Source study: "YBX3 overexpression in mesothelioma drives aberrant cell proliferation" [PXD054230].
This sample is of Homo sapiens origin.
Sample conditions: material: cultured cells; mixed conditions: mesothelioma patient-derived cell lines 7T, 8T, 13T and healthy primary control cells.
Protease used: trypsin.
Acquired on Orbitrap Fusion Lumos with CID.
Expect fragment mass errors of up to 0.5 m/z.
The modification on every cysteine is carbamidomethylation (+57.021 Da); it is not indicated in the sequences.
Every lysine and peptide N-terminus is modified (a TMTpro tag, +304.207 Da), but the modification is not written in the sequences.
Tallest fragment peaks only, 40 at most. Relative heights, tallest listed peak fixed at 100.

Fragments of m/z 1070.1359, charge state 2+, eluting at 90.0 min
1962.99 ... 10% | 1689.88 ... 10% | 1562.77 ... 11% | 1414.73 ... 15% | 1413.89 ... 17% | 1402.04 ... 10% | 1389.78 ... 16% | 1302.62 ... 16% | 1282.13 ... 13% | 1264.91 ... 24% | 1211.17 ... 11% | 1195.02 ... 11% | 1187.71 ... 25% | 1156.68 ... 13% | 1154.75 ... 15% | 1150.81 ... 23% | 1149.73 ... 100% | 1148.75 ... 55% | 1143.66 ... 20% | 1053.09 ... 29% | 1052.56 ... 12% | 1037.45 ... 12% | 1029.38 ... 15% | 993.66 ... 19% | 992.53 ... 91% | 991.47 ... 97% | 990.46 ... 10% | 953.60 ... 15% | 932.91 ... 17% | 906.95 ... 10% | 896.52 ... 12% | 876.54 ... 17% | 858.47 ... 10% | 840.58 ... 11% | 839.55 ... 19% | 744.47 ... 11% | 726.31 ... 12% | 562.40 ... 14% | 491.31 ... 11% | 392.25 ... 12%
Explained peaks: y4 = 839.55; y7 +PVI = 1148.75; b1 +S = 392.25; b2 +V = 491.31; b6 = 876.54; b7 +D = 991.47; b9 +PV = 1187.71; b11 +IL = 1413.89; y2-NH3 = 562.40; b6-H2O = 858.47; y4 isotope = 840.58; b11 isotope = 1414.73
Peptide: SVGNTIDPVILFQK, 0.99
Mods: only the fixed ones; Molecular formula: C86[13C]14H165N19[15N]4O27; Calculated mass: 2138.2596 Da; Share of listed intensity explained: 35%; Backbone bonds with an ion: 7 of 13; From protein: Microtubule-associated protein 1B (MAP1B, P46821); Location: 401-414; Neutral mass: 2138.257 Da; Residues whose order the peaks leave open: G3-I6, P8-V9, F12-K14